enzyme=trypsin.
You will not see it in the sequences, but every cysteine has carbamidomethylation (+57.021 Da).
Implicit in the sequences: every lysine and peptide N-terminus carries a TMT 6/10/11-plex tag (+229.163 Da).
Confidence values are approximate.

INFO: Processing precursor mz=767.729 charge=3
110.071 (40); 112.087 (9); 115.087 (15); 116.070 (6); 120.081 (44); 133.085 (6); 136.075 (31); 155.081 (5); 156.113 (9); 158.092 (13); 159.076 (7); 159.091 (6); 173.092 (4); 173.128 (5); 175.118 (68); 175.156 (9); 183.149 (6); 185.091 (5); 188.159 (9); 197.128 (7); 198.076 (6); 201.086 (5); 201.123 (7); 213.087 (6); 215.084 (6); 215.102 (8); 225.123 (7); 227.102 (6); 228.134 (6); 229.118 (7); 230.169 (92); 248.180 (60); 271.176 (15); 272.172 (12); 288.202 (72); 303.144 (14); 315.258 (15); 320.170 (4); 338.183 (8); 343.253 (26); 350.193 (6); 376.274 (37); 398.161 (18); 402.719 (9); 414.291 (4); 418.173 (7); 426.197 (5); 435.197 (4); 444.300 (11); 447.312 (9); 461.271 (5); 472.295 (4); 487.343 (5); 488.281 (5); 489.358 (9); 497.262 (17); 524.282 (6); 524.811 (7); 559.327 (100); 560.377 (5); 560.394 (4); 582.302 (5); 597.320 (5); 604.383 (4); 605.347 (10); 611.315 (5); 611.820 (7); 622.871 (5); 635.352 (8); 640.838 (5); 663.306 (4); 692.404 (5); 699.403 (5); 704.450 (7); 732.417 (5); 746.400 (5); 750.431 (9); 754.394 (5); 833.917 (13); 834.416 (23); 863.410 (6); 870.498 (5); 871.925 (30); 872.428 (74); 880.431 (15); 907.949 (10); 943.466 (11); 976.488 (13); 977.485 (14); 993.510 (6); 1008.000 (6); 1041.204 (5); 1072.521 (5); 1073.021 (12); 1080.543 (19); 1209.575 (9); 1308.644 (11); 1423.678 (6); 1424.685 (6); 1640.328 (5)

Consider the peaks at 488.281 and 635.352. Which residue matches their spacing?
Taking the difference yields 147.071, in agreement with phenylalanine (F), residue mass 147.068.

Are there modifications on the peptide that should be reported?
Nope.

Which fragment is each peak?
175.12 (y1); 288.20 (y2); 488.28 (y4); 635.35 (y5); 880.43 (y7); 1080.54 (y9); 1423.68 (y12); 871.93 (y14^2); 343.25 (b1); 444.30 (b2); 559.33 (b3); 993.51 (b6); 497.26 (b6^2); 611.32 (b8^2); 833.92 (b12^2); 158.09 (y1-17); 271.18 (y2-17); 863.41 (y7-17); 976.49 (b6-17); 315.26 (a1); 173.09 (internal-AE-28); 173.13 (internal-SL-28); 201.09 (internal-AE); 201.12 (internal-SL); 215.10 (internal-DV); 228.13 (internal-LN); 229.12 (internal-VE); 320.17 (internal-YR); 435.20 (internal-DYR); 112.09 (imm. R-17); 120.08 (imm. F); 136.08 (imm. Y); 230.17 (tag ion); 611.82 (b8^2+i); 834.42 (b12^2+i); 977.49 (b6-17+i); 1424.69 (y12+i)

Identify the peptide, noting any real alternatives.
ITDYRDVESLNMFAELR (secure, 98%)